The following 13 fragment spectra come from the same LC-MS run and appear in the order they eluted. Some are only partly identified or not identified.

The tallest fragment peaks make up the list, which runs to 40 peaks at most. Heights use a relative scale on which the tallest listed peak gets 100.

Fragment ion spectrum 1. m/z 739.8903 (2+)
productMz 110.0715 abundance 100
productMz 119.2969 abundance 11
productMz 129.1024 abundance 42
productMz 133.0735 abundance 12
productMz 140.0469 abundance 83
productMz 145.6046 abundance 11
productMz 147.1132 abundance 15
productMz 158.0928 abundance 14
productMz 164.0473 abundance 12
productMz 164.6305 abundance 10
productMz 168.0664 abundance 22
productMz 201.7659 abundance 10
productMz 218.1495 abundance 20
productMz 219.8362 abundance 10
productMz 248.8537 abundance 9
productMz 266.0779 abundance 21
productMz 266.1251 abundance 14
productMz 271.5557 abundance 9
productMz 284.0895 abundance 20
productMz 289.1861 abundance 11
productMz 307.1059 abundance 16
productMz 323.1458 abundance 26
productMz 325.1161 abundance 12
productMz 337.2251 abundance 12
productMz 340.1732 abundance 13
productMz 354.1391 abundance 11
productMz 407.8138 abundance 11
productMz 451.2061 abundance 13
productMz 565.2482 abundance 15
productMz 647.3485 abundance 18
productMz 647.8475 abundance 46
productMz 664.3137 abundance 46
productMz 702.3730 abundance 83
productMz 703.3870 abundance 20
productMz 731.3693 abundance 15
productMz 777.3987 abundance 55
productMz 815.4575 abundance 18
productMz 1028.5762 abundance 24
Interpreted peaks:
m/z 147.11: y1
m/z 218.15: y2
m/z 289.19: y3
m/z 702.37: y8
m/z 815.46: y9
m/z 1028.58: y11
m/z 647.35: y13++
m/z 323.15: b3
m/z 451.21: b4
m/z 565.25: b5
m/z 664.31: b6
m/z 777.40: b7
m/z 129.10: y1-H2O
m/z 158.09: a2
m/z 731.37: p-NH3++
m/z 266.13: int HQ
m/z 110.07: H immonium
First choice: [+57.0215]-GAHQNVIPASTGAAK
Confidence: fair

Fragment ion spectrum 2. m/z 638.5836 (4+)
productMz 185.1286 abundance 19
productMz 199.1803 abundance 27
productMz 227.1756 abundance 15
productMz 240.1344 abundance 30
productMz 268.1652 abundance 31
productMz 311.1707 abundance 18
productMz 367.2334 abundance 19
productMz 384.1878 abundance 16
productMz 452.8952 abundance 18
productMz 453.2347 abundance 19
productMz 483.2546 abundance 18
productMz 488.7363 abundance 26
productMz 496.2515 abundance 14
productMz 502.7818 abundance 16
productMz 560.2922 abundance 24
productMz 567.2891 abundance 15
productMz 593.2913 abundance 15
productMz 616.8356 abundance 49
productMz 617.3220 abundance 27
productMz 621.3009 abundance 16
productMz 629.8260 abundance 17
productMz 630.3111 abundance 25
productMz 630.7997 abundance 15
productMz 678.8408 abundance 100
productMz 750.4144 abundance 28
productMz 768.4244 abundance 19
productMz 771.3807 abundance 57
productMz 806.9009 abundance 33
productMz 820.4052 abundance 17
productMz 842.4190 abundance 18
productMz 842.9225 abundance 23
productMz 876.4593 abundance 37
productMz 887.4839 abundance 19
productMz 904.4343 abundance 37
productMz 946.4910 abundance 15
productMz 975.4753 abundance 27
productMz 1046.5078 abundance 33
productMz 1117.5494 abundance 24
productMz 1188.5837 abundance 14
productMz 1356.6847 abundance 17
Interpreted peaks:
m/z 904.43: y9
m/z 975.48: y10
m/z 1046.51: y11
m/z 1117.55: y12
m/z 1188.58: y13
m/z 630.31: y14++
m/z 1356.68: y15
m/z 678.84: y15++
m/z 452.90: y15+++
m/z 771.38: y18++
m/z 806.90: y19++
m/z 842.42: y20++
m/z 185.13: b2
m/z 768.42: b9
m/z 621.30: y14-H2O++
m/z 268.17: b3-H2O
m/z 367.23: b4-H2O
m/z 750.41: b9-H2O
m/z 240.13: int APA
m/z 311.17: int APAA
m/z 384.19: int PTGGA
m/z 483.25: int PTGGAV
m/z 842.92: y20++ isotope
First choice: LATVPTGGAVAAGGAPAAAAAGGDAKAEEK isolated at M+1
Confidence: good
Calculated monoisotopic mass: 2549.3085 Da
Bonds covered: 12 of 29

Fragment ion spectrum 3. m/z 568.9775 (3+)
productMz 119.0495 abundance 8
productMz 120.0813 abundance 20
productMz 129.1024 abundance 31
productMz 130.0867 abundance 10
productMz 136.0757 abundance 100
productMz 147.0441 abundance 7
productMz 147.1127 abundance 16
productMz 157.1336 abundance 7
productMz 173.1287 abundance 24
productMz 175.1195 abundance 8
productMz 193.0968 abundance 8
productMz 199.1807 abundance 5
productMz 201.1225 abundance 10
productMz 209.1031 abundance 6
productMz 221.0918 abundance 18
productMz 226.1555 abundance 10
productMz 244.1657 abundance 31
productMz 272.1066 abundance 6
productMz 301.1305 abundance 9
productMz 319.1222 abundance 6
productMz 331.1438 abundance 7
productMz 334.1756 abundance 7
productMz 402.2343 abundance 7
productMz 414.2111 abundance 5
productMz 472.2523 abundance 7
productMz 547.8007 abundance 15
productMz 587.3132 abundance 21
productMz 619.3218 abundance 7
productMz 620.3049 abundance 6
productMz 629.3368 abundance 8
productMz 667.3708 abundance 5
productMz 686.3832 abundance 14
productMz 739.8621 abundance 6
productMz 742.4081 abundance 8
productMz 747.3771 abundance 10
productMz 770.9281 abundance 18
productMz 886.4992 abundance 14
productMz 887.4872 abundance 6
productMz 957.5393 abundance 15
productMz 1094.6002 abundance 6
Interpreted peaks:
m/z 147.11: y1
m/z 244.17: y2
m/z 402.23: y4
m/z 587.31: y6
m/z 686.38: y7
m/z 886.50: y9
m/z 957.54: y10
m/z 1094.60: y11
m/z 547.80: y11++
m/z 629.34: y12++
m/z 770.93: y15++
m/z 221.09: b2
m/z 334.18: b3
m/z 747.38: b6
m/z 129.10: y1-H2O
m/z 130.09: y1-NH3
m/z 226.16: y2-H2O
m/z 193.10: a2
m/z 173.13: int SL-CO
m/z 201.12: int SL
m/z 209.10: int HA
m/z 301.13: int YH
m/z 414.21: int IYH
m/z 136.08: Y immonium
First choice: YGLIYHASLVGQSAPK isolated at M+1
Confidence: firm
Calculated monoisotopic mass: 1702.9043 Da
Bonds covered: 12 of 15

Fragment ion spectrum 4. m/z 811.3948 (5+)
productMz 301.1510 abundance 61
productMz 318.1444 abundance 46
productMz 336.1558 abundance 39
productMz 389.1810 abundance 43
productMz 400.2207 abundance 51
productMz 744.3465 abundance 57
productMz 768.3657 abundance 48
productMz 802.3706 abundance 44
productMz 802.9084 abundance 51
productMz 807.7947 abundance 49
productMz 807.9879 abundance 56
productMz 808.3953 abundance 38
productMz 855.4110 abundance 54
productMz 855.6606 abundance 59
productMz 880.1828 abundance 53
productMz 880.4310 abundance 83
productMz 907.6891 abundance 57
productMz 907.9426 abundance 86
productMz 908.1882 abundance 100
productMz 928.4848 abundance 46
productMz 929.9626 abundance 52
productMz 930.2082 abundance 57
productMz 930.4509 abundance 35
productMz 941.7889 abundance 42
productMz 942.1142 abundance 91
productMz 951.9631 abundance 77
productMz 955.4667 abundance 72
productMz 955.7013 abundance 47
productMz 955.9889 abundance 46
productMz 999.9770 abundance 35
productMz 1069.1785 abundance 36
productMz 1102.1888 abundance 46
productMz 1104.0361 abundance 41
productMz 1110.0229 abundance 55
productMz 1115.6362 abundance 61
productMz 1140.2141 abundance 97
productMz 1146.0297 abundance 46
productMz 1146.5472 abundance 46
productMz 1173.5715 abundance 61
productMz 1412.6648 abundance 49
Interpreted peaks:
m/z 768.37: y6
m/z 744.35: y12++
m/z 907.94: y15++
m/z 999.98: y17++
m/z 1110.02: y19++
m/z 941.79: y25+++
m/z 1069.18: y28+++
m/z 1102.19: y29+++
m/z 336.16: b3
m/z 855.41: b24+++
m/z 1173.57: y10-NH3
m/z 318.14: b3-H2O
m/z 389.18: b4-H2O
m/z 301.15: int TAQ
m/z 400.22: int TAQV
First choice: SFTAQVIVMNHPGEIHAGYSPVLDC[+57.0215]HTAHIAC[+57.0215]KFDK isolated at M+2
Confidence: fair
Other contenders: SFTAQVIVMN[+0.9840]HPGEIHAGYSPVLDC[+57.0215]HTAHIAC[+57.0215]KFDK isolated at M+1 (speculative)
A deamidated peptide is hard to tell from a heavier isotope of the unmodified one.

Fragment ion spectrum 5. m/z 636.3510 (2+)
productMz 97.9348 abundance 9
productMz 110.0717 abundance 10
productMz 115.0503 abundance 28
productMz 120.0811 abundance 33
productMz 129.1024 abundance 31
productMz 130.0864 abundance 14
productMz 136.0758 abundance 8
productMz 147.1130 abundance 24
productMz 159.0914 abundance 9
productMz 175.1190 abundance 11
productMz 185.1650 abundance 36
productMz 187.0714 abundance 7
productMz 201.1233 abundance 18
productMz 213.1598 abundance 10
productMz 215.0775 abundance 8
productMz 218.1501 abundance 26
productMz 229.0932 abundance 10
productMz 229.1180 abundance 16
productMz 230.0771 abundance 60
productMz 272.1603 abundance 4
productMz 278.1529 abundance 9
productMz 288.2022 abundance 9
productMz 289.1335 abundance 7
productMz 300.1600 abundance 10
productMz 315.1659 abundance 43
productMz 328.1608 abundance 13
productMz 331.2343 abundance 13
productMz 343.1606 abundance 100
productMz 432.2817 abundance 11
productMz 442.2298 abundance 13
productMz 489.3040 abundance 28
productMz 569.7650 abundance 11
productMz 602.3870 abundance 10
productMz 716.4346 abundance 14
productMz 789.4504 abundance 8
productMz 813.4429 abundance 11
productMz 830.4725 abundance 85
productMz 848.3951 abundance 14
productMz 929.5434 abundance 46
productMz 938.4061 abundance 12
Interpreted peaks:
m/z 147.11: y1
m/z 218.15: y2
m/z 331.23: y3
m/z 432.28: y4
m/z 489.30: y5
m/z 602.39: y6
m/z 716.43: y7
m/z 830.47: y8
m/z 929.54: y9
m/z 115.05: b1
m/z 230.08: b2
m/z 343.16: b3
m/z 442.23: b4
m/z 129.10: y1-H2O
m/z 130.09: y1-NH3
m/z 201.12: y2-NH3
m/z 813.44: y8-NH3
m/z 315.17: a3
m/z 185.17: int LV-CO
m/z 213.16: int LV
m/z 229.09: int NN
m/z 229.12: int DL
m/z 272.16: int LGT
m/z 328.16: int VNN
First choice: [+43.0058]-ADLVNNLGTIAK
Confidence: good
Calculated monoisotopic mass: 1270.6881 Da
Bonds covered: 11 of 11

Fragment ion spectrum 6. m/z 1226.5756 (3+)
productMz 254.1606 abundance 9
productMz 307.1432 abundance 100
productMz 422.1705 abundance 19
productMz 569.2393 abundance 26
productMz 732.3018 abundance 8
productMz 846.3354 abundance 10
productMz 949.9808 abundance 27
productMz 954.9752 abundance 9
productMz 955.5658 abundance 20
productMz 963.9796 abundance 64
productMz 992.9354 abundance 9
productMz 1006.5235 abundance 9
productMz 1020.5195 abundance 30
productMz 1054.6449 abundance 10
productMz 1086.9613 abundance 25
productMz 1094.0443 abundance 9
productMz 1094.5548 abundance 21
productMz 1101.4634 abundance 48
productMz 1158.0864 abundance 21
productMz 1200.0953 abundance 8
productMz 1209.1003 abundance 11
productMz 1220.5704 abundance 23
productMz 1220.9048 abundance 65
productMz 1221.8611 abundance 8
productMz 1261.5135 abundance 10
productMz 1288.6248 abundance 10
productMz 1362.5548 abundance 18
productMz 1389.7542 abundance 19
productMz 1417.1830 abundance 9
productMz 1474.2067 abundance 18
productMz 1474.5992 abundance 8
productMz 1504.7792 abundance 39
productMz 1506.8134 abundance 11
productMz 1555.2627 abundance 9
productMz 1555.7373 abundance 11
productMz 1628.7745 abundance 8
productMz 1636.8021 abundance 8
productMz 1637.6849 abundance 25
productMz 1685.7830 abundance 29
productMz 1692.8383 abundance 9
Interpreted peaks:
m/z 307.14: y2
m/z 422.17: y3
m/z 569.24: y4
m/z 732.30: y5
m/z 846.34: y6
m/z 1101.46: y9
m/z 1362.55: y11
m/z 1637.68: y13
m/z 992.94: y16++
m/z 1086.96: y18++
m/z 254.16: b2
m/z 955.57: b9
m/z 1054.64: b10
m/z 1389.75: b13
m/z 1504.78: b14
m/z 1692.84: b16
m/z 963.98: b18++
m/z 1020.52: b19++
m/z 1094.04: b20++
m/z 1158.09: b21++
m/z 1288.62: b23++
m/z 1685.78: b30++
m/z 954.98: b18-H2O++
m/z 1200.10: b22-NH3++
m/z 1220.57: p-NH3+++
m/z 1094.55: b20++ isotope
m/z 1220.90: p-NH3+++ isotope
First choice: RPYGVGLLVVGYDDMGPHIFQTC[+57.0215]PSANYFDC[+57.0215]K isolated at M+1
Confidence: firm
Calculated monoisotopic mass: 3675.6949 Da
Bonds covered: 16 of 31

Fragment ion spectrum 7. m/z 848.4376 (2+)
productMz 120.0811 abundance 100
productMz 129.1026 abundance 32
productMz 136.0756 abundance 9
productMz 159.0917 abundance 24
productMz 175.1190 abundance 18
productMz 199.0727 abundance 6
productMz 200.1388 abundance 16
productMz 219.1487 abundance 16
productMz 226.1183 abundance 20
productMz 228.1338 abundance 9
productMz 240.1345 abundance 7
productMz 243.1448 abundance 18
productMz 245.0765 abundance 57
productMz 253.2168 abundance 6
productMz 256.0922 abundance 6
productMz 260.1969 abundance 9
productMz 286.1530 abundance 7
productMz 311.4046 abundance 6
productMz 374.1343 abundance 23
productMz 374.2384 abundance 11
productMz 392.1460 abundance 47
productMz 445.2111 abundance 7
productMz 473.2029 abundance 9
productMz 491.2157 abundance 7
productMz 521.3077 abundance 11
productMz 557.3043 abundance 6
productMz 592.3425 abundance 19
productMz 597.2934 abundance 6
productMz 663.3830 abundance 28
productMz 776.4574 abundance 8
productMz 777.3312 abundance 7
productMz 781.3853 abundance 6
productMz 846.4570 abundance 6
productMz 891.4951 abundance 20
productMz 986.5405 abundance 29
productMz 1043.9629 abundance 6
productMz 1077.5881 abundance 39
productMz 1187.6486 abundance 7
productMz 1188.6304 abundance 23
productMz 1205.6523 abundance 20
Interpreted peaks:
m/z 260.20: y2
m/z 374.24: y3
m/z 521.31: y4
m/z 592.34: y5
m/z 663.38: y6
m/z 776.46: y7
m/z 891.50: y8
m/z 1077.59: y10
m/z 1205.65: y11
m/z 245.08: b2
m/z 392.15: b3
m/z 491.22: b4
m/z 1187.65: y11-H2O
m/z 1188.63: y11-NH3
m/z 374.13: b3-H2O
m/z 473.20: b4-H2O
m/z 200.14: int VQ-CO
m/z 228.13: int VQ
m/z 243.14: int NK
m/z 120.08: F immonium
First choice: EDFVQSVDIAAFNKI
Confidence: firm
Calculated monoisotopic mass: 1694.8516 Da
Bonds covered: 11 of 14

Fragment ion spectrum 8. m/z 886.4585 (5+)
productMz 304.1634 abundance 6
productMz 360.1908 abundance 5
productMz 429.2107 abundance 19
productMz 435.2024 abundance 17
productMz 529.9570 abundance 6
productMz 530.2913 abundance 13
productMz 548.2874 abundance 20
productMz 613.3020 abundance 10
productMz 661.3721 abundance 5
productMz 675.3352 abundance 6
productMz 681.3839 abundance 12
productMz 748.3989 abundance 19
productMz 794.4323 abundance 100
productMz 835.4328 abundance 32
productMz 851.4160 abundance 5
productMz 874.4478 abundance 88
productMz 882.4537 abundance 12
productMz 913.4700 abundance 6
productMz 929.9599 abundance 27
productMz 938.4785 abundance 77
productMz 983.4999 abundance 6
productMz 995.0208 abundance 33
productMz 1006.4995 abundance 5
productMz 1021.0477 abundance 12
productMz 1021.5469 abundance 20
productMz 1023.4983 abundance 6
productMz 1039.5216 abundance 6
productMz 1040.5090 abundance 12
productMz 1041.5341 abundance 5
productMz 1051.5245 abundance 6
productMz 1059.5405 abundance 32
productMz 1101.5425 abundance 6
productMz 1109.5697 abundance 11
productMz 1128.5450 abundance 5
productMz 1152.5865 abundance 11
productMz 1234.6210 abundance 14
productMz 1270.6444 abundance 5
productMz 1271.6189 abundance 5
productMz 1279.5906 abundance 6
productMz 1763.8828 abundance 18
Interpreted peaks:
m/z 681.38: y13++
m/z 794.43: y15++
m/z 529.96: y15+++
m/z 874.45: y16++
m/z 938.48: y17++
m/z 995.02: y18++
m/z 1059.54: y19++
m/z 1152.59: y21++
m/z 851.42: b7
m/z 1023.50: b9
m/z 1763.88: b15
m/z 882.45: b15++
m/z 929.96: y17-NH3++
m/z 360.19: int PVY
m/z 613.30: int PC[+57.0215]LLE
m/z 675.34: int PVYSVE
m/z 530.29: y15+++ isotope
First choice: VLYAC[+57.0215]MLTAKPC[+57.0215]LLEPVYSVEIQC[+57.0215]PESAVGGIYGVLNRR isolated at M+2
Confidence: good
Calculated monoisotopic mass: 4425.2357 Da
Bonds covered: 10 of 38

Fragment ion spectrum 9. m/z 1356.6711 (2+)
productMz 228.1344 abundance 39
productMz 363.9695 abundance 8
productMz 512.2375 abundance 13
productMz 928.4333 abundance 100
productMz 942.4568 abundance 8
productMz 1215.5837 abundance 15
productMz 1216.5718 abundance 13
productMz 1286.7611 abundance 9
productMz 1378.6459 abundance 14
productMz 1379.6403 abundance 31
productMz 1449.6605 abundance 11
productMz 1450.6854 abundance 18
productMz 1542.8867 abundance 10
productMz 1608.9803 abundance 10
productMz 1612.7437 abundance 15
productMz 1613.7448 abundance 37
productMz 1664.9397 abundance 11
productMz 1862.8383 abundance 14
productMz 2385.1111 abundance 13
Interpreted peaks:
m/z 928.43: y7
m/z 1215.58: y10
m/z 1378.65: y11
m/z 1612.74: y13
m/z 228.13: b2
m/z 512.24: int PVEAD
m/z 1379.64: y11 isotope
m/z 1613.74: y13 isotope
First choice: VQVPVEADFLYAYSTVPGYYSWR isolated at M+2
Confidence: good
Calculated monoisotopic mass: 2709.3115 Da
Bonds covered: 5 of 22

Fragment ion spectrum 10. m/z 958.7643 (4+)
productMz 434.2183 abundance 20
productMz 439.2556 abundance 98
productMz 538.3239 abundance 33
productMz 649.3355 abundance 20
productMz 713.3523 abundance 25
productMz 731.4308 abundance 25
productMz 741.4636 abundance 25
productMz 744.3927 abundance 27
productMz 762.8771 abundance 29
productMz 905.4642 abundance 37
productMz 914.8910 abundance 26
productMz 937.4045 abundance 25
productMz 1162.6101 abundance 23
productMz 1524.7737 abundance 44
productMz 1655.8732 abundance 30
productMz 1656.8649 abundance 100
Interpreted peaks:
m/z 731.43: y6
m/z 744.39: y13++
m/z 1655.87: y15
m/z 905.46: b8
m/z 713.35: b12++
m/z 1524.77: b13
m/z 762.88: b13++
m/z 439.26: int PLVE
m/z 538.32: int PLVEV
m/z 1656.86: y15 isotope
First choice: C[+57.0215]IVAHPINPPYYVPLVEVIPAPWTDASVIEQTIK isolated at M+2
Confidence: tentative

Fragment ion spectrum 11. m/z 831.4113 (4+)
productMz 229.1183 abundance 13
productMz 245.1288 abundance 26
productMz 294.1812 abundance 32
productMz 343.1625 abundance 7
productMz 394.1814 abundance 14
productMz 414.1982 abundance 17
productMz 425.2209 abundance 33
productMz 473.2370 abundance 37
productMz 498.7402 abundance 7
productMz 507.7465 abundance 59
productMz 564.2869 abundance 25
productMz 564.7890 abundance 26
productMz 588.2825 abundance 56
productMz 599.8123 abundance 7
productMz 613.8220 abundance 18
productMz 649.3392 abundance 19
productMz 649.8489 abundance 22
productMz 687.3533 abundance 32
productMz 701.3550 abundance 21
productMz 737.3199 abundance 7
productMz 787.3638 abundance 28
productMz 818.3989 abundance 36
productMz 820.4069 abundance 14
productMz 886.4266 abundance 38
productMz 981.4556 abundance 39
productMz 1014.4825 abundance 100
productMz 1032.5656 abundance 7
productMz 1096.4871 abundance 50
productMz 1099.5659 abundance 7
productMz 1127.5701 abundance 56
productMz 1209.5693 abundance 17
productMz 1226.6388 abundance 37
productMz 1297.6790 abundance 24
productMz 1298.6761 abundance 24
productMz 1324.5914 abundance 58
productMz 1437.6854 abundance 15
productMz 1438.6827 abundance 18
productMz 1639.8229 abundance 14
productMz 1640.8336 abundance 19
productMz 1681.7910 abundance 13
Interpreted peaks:
m/z 294.18: y2
m/z 425.22: y3
m/z 588.28: y4
m/z 687.35: y5
m/z 818.40: y6
m/z 981.46: y7
m/z 1096.49: y8
m/z 1209.57: y9
m/z 1324.59: y10
m/z 1437.69: y11
m/z 1681.79: y13
m/z 787.36: b7
m/z 394.18: b7++
m/z 886.43: b8
m/z 1014.48: b9
m/z 507.75: b9++
m/z 1127.57: b10
m/z 564.29: b10++
m/z 1226.64: b11
m/z 613.82: b11++
m/z 1297.68: b12
m/z 649.34: b12++
m/z 1639.82: b15
m/z 820.41: b15++
m/z 498.74: b9-H2O++
m/z 229.12: int ID
m/z 245.13: int PF
m/z 343.16: int DVQ
m/z 414.20: int AIND
m/z 473.24: int DPFI
m/z 701.36: int PFIDLD
m/z 564.79: b10++ isotope
m/z 1298.68: b12 isotope
m/z 1438.68: y11 isotope
m/z 1640.83: b15 isotope
First choice: ASLERDDVQIVAINDPFIDLDYMVYMFK isolated at M+2
Confidence: firm
Calculated monoisotopic mass: 3319.6145 Da
Bonds covered: 17 of 27

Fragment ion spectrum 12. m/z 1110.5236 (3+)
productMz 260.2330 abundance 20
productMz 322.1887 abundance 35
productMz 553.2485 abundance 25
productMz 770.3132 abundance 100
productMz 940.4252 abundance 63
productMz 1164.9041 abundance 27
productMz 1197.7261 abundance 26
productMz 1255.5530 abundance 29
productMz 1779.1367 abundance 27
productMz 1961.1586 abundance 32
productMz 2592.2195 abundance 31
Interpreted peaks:
m/z 322.19: y2
m/z 770.31: y6
m/z 940.43: y8
m/z 1255.55: y11
First choice: EKMDLIDLEDETIDAEVLDSLAVSMDDFR isolated at M+2
Confidence: tentative

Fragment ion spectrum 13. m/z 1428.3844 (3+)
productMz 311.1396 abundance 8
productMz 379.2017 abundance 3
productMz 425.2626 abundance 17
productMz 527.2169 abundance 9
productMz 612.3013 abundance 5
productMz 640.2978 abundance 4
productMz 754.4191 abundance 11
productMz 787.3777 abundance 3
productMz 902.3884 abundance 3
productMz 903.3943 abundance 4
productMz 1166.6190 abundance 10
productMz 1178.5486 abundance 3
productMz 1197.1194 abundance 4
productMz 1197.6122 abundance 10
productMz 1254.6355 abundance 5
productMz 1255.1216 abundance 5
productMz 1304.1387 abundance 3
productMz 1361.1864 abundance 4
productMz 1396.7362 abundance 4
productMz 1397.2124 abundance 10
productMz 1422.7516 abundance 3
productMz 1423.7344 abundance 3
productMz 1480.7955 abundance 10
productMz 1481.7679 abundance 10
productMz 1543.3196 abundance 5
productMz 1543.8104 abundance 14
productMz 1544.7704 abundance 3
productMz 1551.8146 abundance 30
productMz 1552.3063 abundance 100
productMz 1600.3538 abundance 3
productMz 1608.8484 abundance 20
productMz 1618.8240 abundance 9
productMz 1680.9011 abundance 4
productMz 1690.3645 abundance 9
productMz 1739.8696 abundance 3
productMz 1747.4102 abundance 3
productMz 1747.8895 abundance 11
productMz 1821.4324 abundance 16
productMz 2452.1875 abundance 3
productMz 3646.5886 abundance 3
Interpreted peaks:
m/z 425.26: y3
m/z 754.42: y6
m/z 1166.62: y10
m/z 1423.73: y13
m/z 1480.80: y14
m/z 1197.61: y21++
m/z 1255.12: y22++
m/z 1361.19: y24++
m/z 1552.31: y28++
m/z 1608.85: y29++
m/z 1690.36: y30++
m/z 1747.89: y31++
m/z 1821.43: y32++
m/z 311.14: b2
m/z 527.22: b4
m/z 640.30: b5
m/z 787.38: b6
m/z 902.39: b7
m/z 1178.55: b9
m/z 1543.32: y28-H2O++
m/z 1543.81: y28-NH3++
m/z 1600.35: y29-NH3++
m/z 612.30: a5
m/z 903.39: b7 isotope
First choice: YFTDLFDYLPLTALVDN[+0.9840]QIFC[+57.0215]LHGGLSPSIDTLDHIR isolated at M+2
Confidence: fair
Other contenders: YFTDLFDYLPLTALVDNQ[+0.9840]IFC[+57.0215]LHGGLSPSIDTLDHIR isolated at M+2 (speculative)

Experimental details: The sample material stems from Nematostella vectensis. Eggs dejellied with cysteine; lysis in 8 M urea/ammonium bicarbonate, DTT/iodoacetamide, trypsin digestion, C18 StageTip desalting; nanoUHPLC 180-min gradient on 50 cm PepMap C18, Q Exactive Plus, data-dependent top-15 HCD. The sample was digested using trypsin. The fragments were produced by HCD.